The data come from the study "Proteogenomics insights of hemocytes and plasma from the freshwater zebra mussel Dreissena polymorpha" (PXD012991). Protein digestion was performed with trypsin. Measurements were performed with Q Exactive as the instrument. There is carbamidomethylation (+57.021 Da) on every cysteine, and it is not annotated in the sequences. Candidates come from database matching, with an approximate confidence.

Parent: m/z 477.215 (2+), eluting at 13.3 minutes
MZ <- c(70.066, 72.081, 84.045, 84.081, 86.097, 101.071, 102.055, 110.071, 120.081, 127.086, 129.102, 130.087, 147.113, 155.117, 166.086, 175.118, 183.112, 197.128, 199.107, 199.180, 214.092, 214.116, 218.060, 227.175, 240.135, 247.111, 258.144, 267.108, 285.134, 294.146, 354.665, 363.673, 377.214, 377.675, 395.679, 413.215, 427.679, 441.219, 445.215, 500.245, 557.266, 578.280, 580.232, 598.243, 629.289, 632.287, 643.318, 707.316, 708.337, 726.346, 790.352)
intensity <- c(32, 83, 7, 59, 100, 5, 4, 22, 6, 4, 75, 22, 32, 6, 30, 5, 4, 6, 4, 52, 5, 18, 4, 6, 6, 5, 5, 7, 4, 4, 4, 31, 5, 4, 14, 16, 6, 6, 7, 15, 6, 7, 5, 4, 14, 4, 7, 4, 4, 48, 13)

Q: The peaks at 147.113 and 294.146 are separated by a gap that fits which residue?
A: The gap is 147.033, which matches methionine (M) with oxidation, residue mass 147.035.

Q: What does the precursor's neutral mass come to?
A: Mass (neutral) 952.415 Da, computed as (m/z − 1.00728) × 2.

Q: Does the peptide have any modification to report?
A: Yes. Modification entry: oxidation on M2 and oxidation on M6.

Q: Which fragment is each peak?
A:
147.11 → y1 +K
294.15 → y2 +M[+15.9949]
441.22 → y3 +F
578.28 → y4 +H
707.32 → y5 +E
427.68 → y6 2+ +M[+15.9949]
247.11 → b2 +VM[+15.9949]
129.10 → y1-H2O
130.09 → y1-NH3
643.32 → y5-CH4SO
790.35 → y6-CH4SO
395.68 → y6-CH4SO 2+
183.11 → b2-CH4SO
445.22 → p-CH4SO 2+
72.08 → V immonium
84.05 → E-H2O immonium
84.08 → K-NH3 immonium
102.06 → E immonium
110.07 → H immonium
120.08 → F immonium

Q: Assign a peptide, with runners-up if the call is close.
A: VM[+15.9949]EHFM[+15.9949]K, 99%